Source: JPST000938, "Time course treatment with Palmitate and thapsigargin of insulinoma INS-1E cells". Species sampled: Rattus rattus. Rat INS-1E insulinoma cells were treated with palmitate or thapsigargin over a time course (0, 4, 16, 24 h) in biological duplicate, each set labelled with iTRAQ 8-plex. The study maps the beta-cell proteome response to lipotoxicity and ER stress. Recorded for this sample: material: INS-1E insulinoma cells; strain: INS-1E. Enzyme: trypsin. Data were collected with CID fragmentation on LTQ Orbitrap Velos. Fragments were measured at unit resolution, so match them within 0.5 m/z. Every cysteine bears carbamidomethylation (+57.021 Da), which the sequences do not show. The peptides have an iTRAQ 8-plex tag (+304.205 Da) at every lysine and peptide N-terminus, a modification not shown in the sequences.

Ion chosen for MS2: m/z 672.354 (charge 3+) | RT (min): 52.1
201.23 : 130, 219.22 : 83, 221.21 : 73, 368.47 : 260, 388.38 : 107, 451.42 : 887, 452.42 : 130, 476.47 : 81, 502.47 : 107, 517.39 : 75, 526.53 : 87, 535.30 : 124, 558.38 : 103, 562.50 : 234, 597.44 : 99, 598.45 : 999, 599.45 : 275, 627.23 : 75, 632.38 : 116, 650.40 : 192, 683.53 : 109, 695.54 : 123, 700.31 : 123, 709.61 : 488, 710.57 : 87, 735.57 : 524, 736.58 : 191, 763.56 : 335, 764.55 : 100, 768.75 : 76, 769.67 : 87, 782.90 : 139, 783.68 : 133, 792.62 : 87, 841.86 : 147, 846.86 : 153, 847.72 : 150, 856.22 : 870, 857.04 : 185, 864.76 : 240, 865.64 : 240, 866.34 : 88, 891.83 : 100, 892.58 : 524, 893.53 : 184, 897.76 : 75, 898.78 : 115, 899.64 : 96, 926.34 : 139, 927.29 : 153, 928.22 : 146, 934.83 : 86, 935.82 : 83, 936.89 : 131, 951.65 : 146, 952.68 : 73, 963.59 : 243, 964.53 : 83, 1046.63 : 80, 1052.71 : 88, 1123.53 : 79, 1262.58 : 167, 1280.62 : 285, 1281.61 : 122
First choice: TEDLEATSEHFK
Reliability: 99%
PTMs: only the fixed ones
Matched intensity: 59%
Bond coverage: 9 of 11
From protein: Vesicle-associated membrane protein 8 (Vamp8, Q9WUF4)
Peak labels: {"598.45": "y2", "451.42": "y1", "735.57": "y3", "892.58": "b5", "709.61": "b10++", "763.56": "b4", "1280.62": "b9", "599.45": "y2 13C", "368.47": "y3++", "963.59": "b6", "562.50": "y7++", "650.40": "b3", "736.58": "y3 13C", "893.53": "b5 13C", "951.65": "y5", "782.90": "b11++", "452.42": "y1 13C", "535.30": "b2", "1281.61": "b9 13C", "683.53": "y9++", "764.55": "b4 13C", "1052.71": "y6", "964.53": "b6 13C", "476.47": "y5++", "1046.63": "b7-H2O", "1123.53": "y7", "517.39": "b2-H2O", "627.23": "y8++", "952.68": "y5 13C"}